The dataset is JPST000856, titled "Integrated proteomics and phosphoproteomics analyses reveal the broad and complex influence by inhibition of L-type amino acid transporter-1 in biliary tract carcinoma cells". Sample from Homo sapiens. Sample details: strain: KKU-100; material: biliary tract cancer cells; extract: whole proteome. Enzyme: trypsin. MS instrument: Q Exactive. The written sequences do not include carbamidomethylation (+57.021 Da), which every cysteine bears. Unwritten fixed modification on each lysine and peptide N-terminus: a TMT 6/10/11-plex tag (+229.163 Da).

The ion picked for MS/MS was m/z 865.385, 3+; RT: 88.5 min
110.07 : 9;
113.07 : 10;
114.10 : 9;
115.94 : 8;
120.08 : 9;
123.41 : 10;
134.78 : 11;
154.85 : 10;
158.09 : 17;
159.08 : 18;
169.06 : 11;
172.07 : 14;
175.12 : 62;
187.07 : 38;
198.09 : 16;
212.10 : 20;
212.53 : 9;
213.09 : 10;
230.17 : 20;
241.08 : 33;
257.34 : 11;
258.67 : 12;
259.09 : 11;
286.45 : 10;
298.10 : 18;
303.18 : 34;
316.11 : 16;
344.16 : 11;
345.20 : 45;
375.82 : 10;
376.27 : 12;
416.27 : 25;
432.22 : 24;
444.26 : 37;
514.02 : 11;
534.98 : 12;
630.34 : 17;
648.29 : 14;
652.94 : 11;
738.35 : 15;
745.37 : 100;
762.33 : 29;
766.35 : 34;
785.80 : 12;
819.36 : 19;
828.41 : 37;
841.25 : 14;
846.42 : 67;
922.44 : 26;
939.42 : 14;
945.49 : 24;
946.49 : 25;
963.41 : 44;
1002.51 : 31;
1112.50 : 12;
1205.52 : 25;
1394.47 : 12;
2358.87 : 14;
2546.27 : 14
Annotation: y1 = 175.12, y3 = 303.18, y4 = 432.22, y6 = 648.29, y8 = 762.33, y9 = 819.36, y11 = 963.41, y15 = 1205.52, b1 = 345.20, b2 = 444.26, b3 = 630.34, b4 = 745.37, b5 = 846.42, b6 = 945.49, b7 = 1002.51, y1-NH3 = 158.09, y7-H2O++ = 344.16, b5-H2O = 828.41, a2 = 416.27, int. GE-CO = 159.08, int. GE-H2O = 169.06, int. GGG = 172.07, int. GE = 187.07, int. EE-H2O = 241.08, int. EE = 259.09, int. GEE-H2O = 298.10, int. GEE = 316.11, tag ion = 230.17, b6 M+1 = 946.49
Leading candidate: DVWDTVGEEEGGGAGSGGGSEEGAR
How sure: 0.99
Modifications: only the fixed ones
Matched intensity: 69%
Bond coverage: 15 of 24
Taxon: Homo sapiens
Residues the ladder does not order: G11-A14, G15-S16, S20-E21, G23-A24